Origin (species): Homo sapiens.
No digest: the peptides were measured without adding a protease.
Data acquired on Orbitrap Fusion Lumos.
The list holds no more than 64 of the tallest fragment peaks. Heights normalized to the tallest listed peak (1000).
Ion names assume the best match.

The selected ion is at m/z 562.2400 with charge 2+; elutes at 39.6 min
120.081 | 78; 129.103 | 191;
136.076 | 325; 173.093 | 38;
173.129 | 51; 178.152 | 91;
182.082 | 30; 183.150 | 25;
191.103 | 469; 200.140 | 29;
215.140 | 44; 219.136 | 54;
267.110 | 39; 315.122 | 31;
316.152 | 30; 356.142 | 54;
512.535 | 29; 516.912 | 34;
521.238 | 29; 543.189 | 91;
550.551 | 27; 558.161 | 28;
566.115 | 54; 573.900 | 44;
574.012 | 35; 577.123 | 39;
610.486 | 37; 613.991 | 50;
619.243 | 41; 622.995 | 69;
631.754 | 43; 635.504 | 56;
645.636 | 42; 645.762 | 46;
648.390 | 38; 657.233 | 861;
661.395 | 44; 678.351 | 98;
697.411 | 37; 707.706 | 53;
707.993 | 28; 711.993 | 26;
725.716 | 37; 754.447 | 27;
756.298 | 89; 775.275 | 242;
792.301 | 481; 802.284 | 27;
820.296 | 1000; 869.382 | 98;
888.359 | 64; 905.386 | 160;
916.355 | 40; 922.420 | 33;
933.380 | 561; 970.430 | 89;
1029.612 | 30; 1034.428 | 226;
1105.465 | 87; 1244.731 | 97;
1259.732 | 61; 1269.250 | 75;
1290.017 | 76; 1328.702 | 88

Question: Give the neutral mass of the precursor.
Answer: 1122.465 Da, obtained as 2 × (m/z − 1.00728).

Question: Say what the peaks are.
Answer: 191.103 [y(2) +TA]; 267.110 [b(2) +HE]; 543.189 [b(4) +EM[Oxidation]]; 657.233 [b(5) +N]; 820.296 [b(6) +Y]; 933.380 [b(7) +I]; 1034.428 [b(8) +T]; 173.093 [y(2)-18]; 922.420 [y(8)-64]; 756.298 [b(6)-64]; 802.284 [b(6)-18]; 869.382 [b(7)-64]; 916.355 [b(7)-17]; 970.430 [b(8)-64]; 792.301 [a(6)]; 905.386 [a(7)]; 215.140 [int(IT)]; 136.076 [imm. Y]

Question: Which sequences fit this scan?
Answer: {"HEEM[Oxidation]NYITA": "99%"}

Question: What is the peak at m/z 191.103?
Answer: The peak at m/z 191.103 is assigned to y(2), which represents the last 2 residues (TA), charge 1+.

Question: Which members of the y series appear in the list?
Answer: y2.

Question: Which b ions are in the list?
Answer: b2, b4, b5, b6, b7 and b8.

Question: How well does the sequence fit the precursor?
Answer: Using the theoretical m/z of 562.2399, one obtains an error of +0.2 ppm.